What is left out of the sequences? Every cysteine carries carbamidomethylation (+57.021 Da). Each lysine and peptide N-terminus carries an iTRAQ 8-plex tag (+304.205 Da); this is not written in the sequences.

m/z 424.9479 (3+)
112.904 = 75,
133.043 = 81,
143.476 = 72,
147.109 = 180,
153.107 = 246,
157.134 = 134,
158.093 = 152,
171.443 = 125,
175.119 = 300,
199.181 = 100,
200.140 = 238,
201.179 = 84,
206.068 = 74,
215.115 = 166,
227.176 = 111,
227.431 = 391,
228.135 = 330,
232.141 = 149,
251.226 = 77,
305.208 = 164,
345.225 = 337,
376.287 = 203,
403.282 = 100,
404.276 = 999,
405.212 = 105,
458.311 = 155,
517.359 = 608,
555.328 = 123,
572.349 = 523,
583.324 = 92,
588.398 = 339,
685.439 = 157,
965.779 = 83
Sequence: VLAINILGR
Confidence: 0.99
Other contenders: none close
Modified residues: only the fixed ones
Formula: C51[13C]7H105N16[15N]O14
Intensity explained: 71%
Backbone bonds with an ion: 8 of 8
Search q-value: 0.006
Residues whose order the peaks leave open: none
Interpreted peaks:
175.12	y1 +R
232.14	y2 +G
345.23	y3 +L
458.31	y4 +I
572.35	y5 +N
685.44	y6 +I
404.28	b1 +V
517.36	b2 +L
588.40	b3 +A
158.09	y1-17
215.12	y2-17
555.33	y5-17
376.29	a1
199.18	int(IL-28)
200.14	int(IN-28)
227.18	int(IL)
228.14	int(IN)

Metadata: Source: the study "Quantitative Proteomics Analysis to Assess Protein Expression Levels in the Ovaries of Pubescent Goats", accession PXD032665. The sample originates from Capra hircus. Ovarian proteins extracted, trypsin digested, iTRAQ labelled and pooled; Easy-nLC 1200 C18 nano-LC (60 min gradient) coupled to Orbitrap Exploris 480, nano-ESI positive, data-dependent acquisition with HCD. Conditions of this sample: strain: Anhui white goat; material: ovary; itraq mix: prepubertal and pubertal ovaries. The digestion used trypsin.